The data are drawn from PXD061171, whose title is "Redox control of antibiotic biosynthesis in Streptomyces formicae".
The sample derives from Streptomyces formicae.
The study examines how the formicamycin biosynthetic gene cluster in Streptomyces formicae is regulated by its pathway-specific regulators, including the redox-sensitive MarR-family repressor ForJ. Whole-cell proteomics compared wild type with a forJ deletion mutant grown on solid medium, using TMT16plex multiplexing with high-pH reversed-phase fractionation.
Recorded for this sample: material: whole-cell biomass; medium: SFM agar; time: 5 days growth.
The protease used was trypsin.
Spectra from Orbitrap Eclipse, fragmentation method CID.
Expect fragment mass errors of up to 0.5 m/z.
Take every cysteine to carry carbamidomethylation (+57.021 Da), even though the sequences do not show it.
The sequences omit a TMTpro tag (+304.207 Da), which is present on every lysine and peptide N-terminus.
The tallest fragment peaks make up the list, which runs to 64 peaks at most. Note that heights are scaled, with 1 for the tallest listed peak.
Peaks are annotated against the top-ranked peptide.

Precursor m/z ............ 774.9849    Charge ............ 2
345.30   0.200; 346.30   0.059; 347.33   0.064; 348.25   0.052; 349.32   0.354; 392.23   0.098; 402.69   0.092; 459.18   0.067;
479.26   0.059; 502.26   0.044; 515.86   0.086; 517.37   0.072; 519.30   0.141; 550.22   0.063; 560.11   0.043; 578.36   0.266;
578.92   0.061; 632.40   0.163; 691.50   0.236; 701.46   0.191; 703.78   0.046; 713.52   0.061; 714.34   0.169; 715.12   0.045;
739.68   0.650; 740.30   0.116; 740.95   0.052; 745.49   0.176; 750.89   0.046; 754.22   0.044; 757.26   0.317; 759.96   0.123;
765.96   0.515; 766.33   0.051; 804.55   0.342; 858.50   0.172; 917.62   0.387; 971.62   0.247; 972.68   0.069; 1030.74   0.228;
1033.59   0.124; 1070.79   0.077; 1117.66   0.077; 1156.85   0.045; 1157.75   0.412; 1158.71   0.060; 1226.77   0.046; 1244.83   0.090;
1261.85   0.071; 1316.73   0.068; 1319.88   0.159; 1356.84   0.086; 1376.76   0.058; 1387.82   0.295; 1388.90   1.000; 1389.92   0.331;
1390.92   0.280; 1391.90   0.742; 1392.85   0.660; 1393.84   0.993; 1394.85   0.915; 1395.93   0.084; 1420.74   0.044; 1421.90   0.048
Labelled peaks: y5 519.30, y6 +L 632.40, y7 +L 745.49, y8 +L 858.50, y9 +I 971.62, y10 +V 1070.79, y11 +S 1157.75, b1 +S 392.23, b2 +S 479.26, b3 +V 578.36, b4 +I 691.50, b5 +L 804.55, b6 +L 917.62, b7 +L 1030.74, b8 +S 1117.66, b10 +GS 1261.85, y5-NH3 502.26, b9-H2O 1156.85, b11-H2O 1356.84, prec-H2O++ 765.96, y9 isotope 972.68, y11 isotope 1158.71
Candidate: SSVILLLSGSLR, 99%
Mods: only the fixed ones
Molecular formula: C63[13C]7H126N16[15N]2O20
Calculated mass: 1547.9571 Da
Bonds covered: 9 of 11
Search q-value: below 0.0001
Source protein: NADPH:quinone oxidoreductase (KY5_5705, A0A291QH04)
Residues: 2-13
Measured neutral mass: 1547.955 Da